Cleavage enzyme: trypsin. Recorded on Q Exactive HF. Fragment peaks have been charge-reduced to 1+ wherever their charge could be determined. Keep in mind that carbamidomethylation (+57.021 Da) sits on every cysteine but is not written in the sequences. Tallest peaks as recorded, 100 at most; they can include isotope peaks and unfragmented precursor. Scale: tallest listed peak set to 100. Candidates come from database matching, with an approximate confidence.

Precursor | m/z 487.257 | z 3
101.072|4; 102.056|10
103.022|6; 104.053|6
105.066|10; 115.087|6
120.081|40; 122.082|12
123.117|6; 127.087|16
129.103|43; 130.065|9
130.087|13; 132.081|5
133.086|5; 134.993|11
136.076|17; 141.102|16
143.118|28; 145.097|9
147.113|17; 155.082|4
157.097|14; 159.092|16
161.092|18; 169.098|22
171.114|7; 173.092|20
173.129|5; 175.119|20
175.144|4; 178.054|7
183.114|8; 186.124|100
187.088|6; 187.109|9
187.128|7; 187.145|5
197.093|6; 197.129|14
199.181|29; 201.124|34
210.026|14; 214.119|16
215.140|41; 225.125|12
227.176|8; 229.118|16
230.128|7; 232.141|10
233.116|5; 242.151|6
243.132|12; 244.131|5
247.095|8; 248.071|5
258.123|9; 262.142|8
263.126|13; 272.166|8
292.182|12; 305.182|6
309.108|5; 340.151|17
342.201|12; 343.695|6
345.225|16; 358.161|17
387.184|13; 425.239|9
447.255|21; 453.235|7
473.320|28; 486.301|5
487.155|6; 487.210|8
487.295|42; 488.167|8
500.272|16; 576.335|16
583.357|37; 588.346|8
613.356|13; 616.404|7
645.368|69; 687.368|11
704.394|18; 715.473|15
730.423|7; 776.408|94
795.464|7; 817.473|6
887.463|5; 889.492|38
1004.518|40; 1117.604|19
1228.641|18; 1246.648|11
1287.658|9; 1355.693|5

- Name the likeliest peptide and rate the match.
  NVELDIMGDKLGR
ID confidence: 0.99
Alternative assignments: n/a

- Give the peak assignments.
  175.119 -> y1, 232.141 -> y2, 345.225 -> y3, 473.320 -> y4, 588.346 -> y5, 645.368 -> y6, 776.408 -> y7, 889.492 -> y8, 1004.518 -> y9, 1117.604 -> y10, 1246.648 -> y11, 214.119 -> b2, 197.093 -> b2-NH3, 186.124 -> a2, 340.151 -> int. ELD-H2O, 342.201 -> int. VEL, 358.161 -> int. ELD, 102.056 -> E immonium, 104.053 -> M immonium, 187.128 -> a2 isotope

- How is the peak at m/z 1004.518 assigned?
  mz=1004.518; ion=y9; description=the last 9 residues (DIMGDKLGR), charge 1+

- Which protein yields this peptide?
  Ribosome biogenesis protein RPF2 (RPF2, P36160, Saccharomyces cerevisiae), residues 262 to 274.

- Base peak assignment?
  Identity of m/z 186.124: a2 - the first 2 residues (NV), charge 1+, minus CO.